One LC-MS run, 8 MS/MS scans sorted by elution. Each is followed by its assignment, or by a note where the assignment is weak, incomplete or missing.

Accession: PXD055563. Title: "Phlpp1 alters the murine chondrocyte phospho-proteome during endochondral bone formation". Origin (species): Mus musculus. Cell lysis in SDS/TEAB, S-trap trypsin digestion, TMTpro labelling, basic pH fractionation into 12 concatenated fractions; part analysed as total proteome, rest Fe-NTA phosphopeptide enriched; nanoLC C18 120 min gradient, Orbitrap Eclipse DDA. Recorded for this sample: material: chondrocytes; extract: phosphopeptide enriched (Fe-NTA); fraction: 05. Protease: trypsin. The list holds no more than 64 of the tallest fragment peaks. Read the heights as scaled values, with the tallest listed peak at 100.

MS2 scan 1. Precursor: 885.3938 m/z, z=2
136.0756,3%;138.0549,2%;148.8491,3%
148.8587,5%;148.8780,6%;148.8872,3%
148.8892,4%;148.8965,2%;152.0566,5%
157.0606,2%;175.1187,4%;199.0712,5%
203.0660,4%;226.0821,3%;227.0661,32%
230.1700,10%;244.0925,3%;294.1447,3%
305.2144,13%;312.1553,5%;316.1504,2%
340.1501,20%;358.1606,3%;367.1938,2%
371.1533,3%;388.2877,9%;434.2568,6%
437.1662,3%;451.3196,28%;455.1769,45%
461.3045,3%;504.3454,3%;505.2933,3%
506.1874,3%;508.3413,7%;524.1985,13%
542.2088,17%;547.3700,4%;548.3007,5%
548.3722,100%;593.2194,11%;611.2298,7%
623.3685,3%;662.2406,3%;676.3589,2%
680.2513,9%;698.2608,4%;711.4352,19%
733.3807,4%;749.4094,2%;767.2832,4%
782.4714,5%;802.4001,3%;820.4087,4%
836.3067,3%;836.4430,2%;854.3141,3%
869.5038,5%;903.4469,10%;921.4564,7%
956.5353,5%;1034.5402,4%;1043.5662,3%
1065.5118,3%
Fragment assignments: y1 = 451.3196 | y2 = 548.3722 | y3 = 711.4352 | y4 = 782.4714 | y5 = 869.5038 | y6 = 956.5353 | y7 = 1043.5662 | b2-H3PO4 = 227.0661 | b3-H3PO4 = 340.1501 | b4-H3PO4 = 455.1769 | b5-H3PO4 = 542.2088 | internal-DS = 203.0660 | internal-LDS = 316.1504 | immonium Y = 136.0756 | whole tag = 305.2144
Sequence: [+42.0106]-S[+79.9663]DLDSSSSSAYPK[+304.2071]
Certainty: fairly high
Could also be: none found

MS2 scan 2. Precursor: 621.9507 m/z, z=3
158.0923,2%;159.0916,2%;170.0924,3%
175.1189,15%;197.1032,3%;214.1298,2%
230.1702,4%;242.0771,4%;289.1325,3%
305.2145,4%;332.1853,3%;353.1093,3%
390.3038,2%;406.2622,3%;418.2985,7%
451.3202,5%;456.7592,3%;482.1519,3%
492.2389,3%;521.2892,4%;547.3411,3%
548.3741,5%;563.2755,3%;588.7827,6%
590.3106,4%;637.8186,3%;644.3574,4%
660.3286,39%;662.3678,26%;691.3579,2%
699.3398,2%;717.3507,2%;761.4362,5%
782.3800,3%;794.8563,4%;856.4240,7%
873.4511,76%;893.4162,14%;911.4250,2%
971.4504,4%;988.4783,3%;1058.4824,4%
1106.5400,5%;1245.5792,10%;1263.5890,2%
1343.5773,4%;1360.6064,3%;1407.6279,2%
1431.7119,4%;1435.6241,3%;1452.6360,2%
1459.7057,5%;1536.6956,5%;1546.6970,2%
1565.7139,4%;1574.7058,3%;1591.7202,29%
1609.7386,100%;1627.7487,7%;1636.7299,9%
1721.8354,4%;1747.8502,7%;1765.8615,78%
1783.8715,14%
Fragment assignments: y1 = 175.1189 | y3 = 492.2389 | y4 = 563.2755 | y5 = 660.3286 | y7 = 873.4511 | y8 = 988.4783 | y10 2+ = 588.7827 | b1 = 406.2622 | b2 = 521.2892 | y1-NH3 = 158.0923 | y2-NH3 = 289.1325 | y7-NH3 = 856.4240 | y8-NH3 = 971.4504 | y9-NH3 = 1058.4824 | y11-H3PO4 = 1245.5792 | y12-H3PO4 = 1360.6064 | b3-H3PO4 = 590.3106 | b4-H3PO4 = 691.3579 | b6-H3PO4 = 893.4162 | b8-H3PO4 = 1106.5400 | b10-H3PO4 2+ = 637.8186 | internal-GR = 214.1298 | immonium W = 159.0916 | whole tag = 305.2145
Sequence: [+304.2071]-TDS[+79.9663]TSDGRPAWMR
Certainty: high
Could also be: none found

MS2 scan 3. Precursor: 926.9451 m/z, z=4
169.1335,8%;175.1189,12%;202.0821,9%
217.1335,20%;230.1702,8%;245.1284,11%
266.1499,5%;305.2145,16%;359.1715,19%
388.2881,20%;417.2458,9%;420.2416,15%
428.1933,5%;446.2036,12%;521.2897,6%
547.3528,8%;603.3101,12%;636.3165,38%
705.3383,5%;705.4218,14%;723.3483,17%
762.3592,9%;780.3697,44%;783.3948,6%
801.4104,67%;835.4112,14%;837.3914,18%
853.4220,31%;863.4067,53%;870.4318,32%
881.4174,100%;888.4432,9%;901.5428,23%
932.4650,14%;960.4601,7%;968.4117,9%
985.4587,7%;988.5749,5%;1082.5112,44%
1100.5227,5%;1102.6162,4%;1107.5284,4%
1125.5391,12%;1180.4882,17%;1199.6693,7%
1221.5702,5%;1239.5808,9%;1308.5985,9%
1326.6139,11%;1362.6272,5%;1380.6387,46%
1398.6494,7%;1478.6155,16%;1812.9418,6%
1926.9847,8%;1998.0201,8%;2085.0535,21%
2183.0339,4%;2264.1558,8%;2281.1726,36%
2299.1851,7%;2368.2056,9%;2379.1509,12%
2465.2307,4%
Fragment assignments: y1 = 175.1189 | y3 = 417.2458 | y5 = 603.3101 | y7 = 801.4104 | y8 = 968.4117 | y10 = 1180.4882 | y13 = 1478.6155 | y17 = 2183.0339 | y19 = 2379.1509 | b1 = 420.2416 | b2 = 521.2897 | b3 = 636.3165 | b4 = 723.3483 | b5 = 780.3697 | b6 = 881.4174 | b8 = 1125.5391 | b9 = 1239.5808 | b10 = 1326.6139 | y7-H2O = 783.3948 | y8-H3PO4 = 870.4318 | y9-H3PO4 = 985.4587 | y10-H3PO4 = 1082.5112 | y13-H3PO4 = 1380.6387 | y14-H3PO4 = 1812.9418 | y15-H3PO4 = 1926.9847 | y16-H3PO4 = 1998.0201 | y17-H3PO4 = 2085.0535 | y19-H3PO4 = 2281.1726 | y20-H3PO4 = 2368.2056 | b4-H2O = 705.3383 | b5-H2O = 762.3592 | b6-H2O = 863.4067 | b7-H2O = 960.4601 | b8-H2O = 1107.5284 | b9-H2O = 1221.5702 | b10-H2O = 1308.5985 | a6 = 853.4220 | internal-NS = 202.0821 | internal-PF-CO = 217.1335 | internal-PF = 245.1284 | internal-PFN = 359.1715 | internal-PFNS = 446.2036 | internal-NK[+304.2071] = 547.3528 | internal-SANK[+304.2071] = 705.4218 | internal-PVSANK[+304.2071] = 901.5428 | whole tag = 305.2145
Sequence: [+304.2071]-DTDSGTPFNSPVSANK[+304.2071]PSNPDS[+79.9663]PTGEIER
Certainty: high
Could also be: none found

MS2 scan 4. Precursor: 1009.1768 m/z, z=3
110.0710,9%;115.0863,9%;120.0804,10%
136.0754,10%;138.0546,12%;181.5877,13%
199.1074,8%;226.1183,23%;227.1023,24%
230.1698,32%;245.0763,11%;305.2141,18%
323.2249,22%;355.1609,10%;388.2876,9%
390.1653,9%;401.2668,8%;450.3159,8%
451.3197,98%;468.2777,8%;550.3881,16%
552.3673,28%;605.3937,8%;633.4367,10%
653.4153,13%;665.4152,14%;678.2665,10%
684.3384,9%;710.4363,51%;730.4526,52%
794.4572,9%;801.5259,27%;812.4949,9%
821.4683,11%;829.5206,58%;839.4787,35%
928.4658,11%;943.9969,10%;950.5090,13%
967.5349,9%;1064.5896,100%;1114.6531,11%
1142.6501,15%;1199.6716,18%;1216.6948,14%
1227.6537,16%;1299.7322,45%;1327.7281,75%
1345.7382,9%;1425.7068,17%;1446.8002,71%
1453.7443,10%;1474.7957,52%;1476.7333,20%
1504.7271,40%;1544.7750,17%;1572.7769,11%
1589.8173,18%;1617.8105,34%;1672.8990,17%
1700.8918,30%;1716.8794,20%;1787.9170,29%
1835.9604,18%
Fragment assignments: y1 = 451.3197 | y2 = 552.3673 | y3 = 653.4153 | y4 = 710.4363 | y5 = 839.4787 | y6 = 967.5349 | y7 = 1064.5896 | y8 = 1227.6537 | y10 = 1453.7443 | b10 = 1425.7068 | b11 = 1572.7769 | y5-H2O = 821.4683 | y6-NH3 = 950.5090 | b4-H3PO4 = 730.4526 | b5-H3PO4 = 829.5206 | b8-H3PO4 = 1142.6501 | b9-H3PO4 = 1199.6716 | b10-H3PO4 = 1327.7281 | b11-H3PO4 = 1474.7957 | b13-H3PO4 = 1700.8918 | a3 = 633.4367 | a11 = 1544.7750 | internal-PE-CO = 199.1074 | internal-PQ = 226.1183 | internal-PE = 227.1023 | internal-PQE = 355.1609 | internal-PEY = 390.1653 | immonium F = 120.0804 | immonium Y = 136.0754 | whole tag = 305.2141
Sequence: [+304.2071]-RTVS[+79.9663]VPSEGQFPEYPQEGTTK[+304.2071]
Certainty: medium
Could also be: [+304.2071]-RTVSVPS[+79.9663]EGQFPEYPQEGTTK[+304.2071] (very low); [+304.2071]-RT[+79.9663]VSVPSEGQFPEYPQEGTTK[+304.2071] (very low)
The peaks do not settle the modification site.

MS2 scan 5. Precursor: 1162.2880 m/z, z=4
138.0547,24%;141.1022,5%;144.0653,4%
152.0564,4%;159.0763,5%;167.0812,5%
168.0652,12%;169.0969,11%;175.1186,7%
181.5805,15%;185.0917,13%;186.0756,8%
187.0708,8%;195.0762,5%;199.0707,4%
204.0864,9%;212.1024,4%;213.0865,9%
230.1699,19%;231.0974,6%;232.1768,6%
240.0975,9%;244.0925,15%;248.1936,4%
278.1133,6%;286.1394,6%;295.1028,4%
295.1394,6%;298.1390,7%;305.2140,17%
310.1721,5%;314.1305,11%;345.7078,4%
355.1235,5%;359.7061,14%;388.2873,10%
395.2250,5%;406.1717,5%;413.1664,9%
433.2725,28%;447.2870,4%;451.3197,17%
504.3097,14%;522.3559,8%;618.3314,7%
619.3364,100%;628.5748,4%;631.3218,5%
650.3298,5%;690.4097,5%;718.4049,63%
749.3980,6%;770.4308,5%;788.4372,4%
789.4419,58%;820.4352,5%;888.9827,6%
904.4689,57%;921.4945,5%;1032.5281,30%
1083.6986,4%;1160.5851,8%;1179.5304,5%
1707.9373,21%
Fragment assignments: y1 = 451.3197 | y2 = 522.3559 | y4 = 1083.6986 | b1 = 433.2725 | b2 = 504.3097 | b3 = 619.3364 | b4 = 718.4049 | b5 = 789.4419 | b6 = 904.4689 | b7 = 1032.5281 | b8 = 1160.5851 | y8-H3PO4 2+ = 770.4308 | y10-H3PO4 = 1707.9373 | a4 = 690.4097 | internal-PA-CO = 141.1022 | internal-AD-CO = 159.0763 | internal-PA = 169.0969 | internal-AD = 187.0708 | internal-TE-H2O = 213.0865 | internal-TE = 231.0974 | internal-DQ = 244.0925 | internal-ADV = 286.1394 | internal-PAE = 298.1390 | internal-EEEK[+304.2071] = 820.4352 | whole tag = 305.2140
Sequence: [+304.2071]-QADVADQQTTELPAENGETENQS[+79.9663]PAS[+79.9663]EEEK[+304.2071]EAK[+304.2071]
Certainty: medium
Could also be: [+304.2071]-QADVADQQTT[+79.9663]ELPAENGETENQSPAS[+79.9663]EEEK[+304.2071]EAK[+304.2071] (very low); [+304.2071]-QADVADQQTTELPAENGET[+79.9663]ENQSPAS[+79.9663]EEEK[+304.2071]EAK[+304.2071] (very low)
The peaks do not settle the modification site.

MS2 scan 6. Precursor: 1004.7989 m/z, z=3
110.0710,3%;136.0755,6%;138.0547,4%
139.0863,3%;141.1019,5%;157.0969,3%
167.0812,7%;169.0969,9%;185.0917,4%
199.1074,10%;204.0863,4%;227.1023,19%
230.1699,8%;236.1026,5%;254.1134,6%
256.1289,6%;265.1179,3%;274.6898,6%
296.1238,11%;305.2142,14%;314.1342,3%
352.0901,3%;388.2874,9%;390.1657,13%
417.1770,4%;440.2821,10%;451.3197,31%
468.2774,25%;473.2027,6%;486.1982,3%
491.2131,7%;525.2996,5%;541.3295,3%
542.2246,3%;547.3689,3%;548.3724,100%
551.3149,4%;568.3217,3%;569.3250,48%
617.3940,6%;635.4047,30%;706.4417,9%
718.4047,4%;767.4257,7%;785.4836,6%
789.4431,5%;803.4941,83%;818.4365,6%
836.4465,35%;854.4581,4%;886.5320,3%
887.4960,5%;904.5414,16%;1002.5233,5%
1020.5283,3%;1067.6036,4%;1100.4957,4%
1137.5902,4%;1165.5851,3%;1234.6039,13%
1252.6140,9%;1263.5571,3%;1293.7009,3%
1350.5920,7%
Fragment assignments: y1 = 451.3197 | y2 = 548.3724 | y2 2+ = 274.6898 | y3 = 635.4047 | y4 = 706.4417 | y5 = 803.4941 | y6 = 904.5414 | y7 = 1067.6036 | y9 = 1293.7009 | b1 = 468.2774 | b2 = 569.3250 | b4 = 767.4257 | y3-H2O = 617.3940 | y5-H2O = 785.4836 | y6-H2O = 886.5320 | y7-H2O 2+ = 525.2996 | b2-H2O = 551.3149 | b5-H3PO4 = 836.4465 | b7-H3PO4 = 1020.5283 | b7-H2O = 1100.4957 | b8-H2O = 1263.5571 | b9-H3PO4 = 1350.5920 | a1 = 440.2821 | a2 = 541.3295 | internal-PA-CO = 141.1019 | internal-PS-CO = 157.0969 | internal-PS-H2O = 167.0812 | internal-PA = 169.0969 | internal-PS = 185.0917 | internal-TP = 199.1074 | internal-PE = 227.1023 | internal-PAS = 256.1289 | internal-YT = 265.1179 | internal-SPE-H2O = 296.1238 | internal-SPE = 314.1342 | internal-S[+79.9663]PS = 352.0901 | internal-PEY = 390.1657 | internal-PEYT = 491.2131 | immonium Y = 136.0755 | whole tag = 305.2142
Sequence: [+304.2071]-YTPTS[+79.9663]PSYS[+79.9663]PSSPEYTPASPK[+304.2071]
Certainty: low
Could also be: [+304.2071]-YTPTS[+79.9663]PSYSPSS[+79.9663]PEYTPASPK[+304.2071] (very low); [+304.2071]-YTPTSPS[+79.9663]YS[+79.9663]PSSPEYTPASPK[+304.2071] (very low); [+304.2071]-YTPTS[+79.9663]PS[+79.9663]YSPSSPEYTPASPK[+304.2071] (very low)
The peaks do not settle the modification site.

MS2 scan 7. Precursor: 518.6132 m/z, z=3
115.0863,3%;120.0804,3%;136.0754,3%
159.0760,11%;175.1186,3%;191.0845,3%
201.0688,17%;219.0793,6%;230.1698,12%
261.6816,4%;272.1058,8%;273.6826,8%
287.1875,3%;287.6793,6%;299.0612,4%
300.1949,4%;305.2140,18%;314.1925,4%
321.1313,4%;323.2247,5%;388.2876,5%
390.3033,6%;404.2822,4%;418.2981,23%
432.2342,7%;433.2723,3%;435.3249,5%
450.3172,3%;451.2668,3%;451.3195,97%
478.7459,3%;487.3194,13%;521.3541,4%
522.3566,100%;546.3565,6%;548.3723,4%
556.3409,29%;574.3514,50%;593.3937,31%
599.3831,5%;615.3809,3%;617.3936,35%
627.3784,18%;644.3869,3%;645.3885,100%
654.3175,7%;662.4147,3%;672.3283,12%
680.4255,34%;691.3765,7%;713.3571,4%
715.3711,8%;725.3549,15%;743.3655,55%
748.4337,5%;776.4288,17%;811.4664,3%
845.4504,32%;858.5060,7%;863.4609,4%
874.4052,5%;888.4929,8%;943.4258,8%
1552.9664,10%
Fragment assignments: y1 = 451.3195 | y2 = 522.3566 | y2 2+ = 261.6816 | y3 = 593.3937 | y4 = 680.4255 | y5 = 811.4664 | b1 = 418.2981 | b3 = 672.3283 | b4 = 743.3655 | b5 = 874.4052 | y4-H2O = 662.4147 | b2-H3PO4 = 487.3194 | b3-H3PO4 = 574.3514 | b3-H2O = 654.3175 | b4-H3PO4 = 645.3885 | b4-H2O = 725.3549 | b5-H3PO4 = 776.4288 | b6-H3PO4 = 863.4609 | b6-H2O = 943.4258 | a1 = 390.3033 | a4 = 715.3711 | internal-SA = 159.0760 | internal-MS-CO = 191.0845 | internal-MS-H2O = 201.0688 | internal-MS = 219.0793 | whole tag = 305.2140
Sequence: [+304.2071]-LS[+79.9663]SAMSAAK[+304.2071]
Certainty: high
Could also be: none found

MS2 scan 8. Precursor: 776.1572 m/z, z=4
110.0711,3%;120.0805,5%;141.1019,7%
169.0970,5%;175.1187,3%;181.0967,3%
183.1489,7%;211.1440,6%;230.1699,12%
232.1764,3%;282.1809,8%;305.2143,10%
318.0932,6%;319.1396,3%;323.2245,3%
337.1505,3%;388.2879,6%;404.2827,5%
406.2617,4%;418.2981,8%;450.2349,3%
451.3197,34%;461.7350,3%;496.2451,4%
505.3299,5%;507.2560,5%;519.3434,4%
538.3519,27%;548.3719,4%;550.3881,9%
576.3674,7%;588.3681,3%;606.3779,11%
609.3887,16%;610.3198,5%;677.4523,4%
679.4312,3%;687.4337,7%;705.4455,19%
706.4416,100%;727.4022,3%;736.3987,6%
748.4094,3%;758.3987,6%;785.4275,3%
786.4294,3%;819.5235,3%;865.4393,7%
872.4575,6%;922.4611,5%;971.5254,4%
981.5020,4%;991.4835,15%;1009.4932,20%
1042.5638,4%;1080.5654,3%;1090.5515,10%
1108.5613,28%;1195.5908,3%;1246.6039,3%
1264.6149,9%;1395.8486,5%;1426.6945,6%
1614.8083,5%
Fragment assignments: y1 = 451.3197 | y2 = 538.3519 | y3 = 609.3887 | y4 = 706.4416 | y5 = 819.5235 | b1 = 418.2981 | b2 = 505.3299 | b3 = 576.3674 | b4 = 736.3987 | b5 = 865.4393 | b6 = 922.4611 | b7 = 1009.4932 | b8 = 1108.5613 | b9 = 1195.5908 | b7-H2O = 991.4835 | b8-H2O = 1090.5515 | b10-H3PO4 = 1264.6149 | a3 = 548.3719 | a7 = 981.5020 | a8 = 1080.5654 | internal-PA-CO = 141.1019 | internal-PA = 169.0970 | internal-PL-CO = 183.1489 | internal-PL = 211.1440 | internal-PLA = 282.1809 | whole tag = 305.2143
Sequence: [+304.2071]-LSAC[+57.0215]EGSVSS[+79.9663]PTLGPSSPLAIPASK[+304.2071]
Certainty: low
Could also be: [+304.2071]-LSAC[+57.0215]EGSVSSPTLGPSS[+79.9663]PLAIPASK[+304.2071] (very low); [+304.2071]-LSAC[+57.0215]EGSVSSPTLGPS[+79.9663]SPLAIPASK[+304.2071] (very low)
The peaks do not settle the modification site.